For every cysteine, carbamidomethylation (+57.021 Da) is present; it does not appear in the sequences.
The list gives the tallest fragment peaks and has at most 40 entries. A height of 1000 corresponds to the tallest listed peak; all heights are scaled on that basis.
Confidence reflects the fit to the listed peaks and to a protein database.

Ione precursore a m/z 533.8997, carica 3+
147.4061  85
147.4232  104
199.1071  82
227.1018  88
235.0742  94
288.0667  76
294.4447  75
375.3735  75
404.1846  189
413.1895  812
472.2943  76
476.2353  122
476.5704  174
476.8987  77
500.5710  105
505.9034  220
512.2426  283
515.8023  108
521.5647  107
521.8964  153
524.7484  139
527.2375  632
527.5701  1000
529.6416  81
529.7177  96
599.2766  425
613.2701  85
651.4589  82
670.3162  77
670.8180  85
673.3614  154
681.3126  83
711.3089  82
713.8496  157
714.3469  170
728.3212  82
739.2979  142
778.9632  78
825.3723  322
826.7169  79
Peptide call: AGNSTAGSEPESSSYR - probable
Mass error: -2.2 ppm
Backbone bonds with an ion: 4 of 15
Observed mass: 1598.677 Da
Order not shown by the fragments: A1-E9, S13-R16
Fragment matches: y7++ = 413.1895; y5 = 599.2766; y7 = 825.3723; y4 = 512.2426; y7-H2O++ = 404.1846; y6 = 728.3212

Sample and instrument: Experimental condition: run type: standard. Fragmented using HCD. The sample consists of synthetic peptides.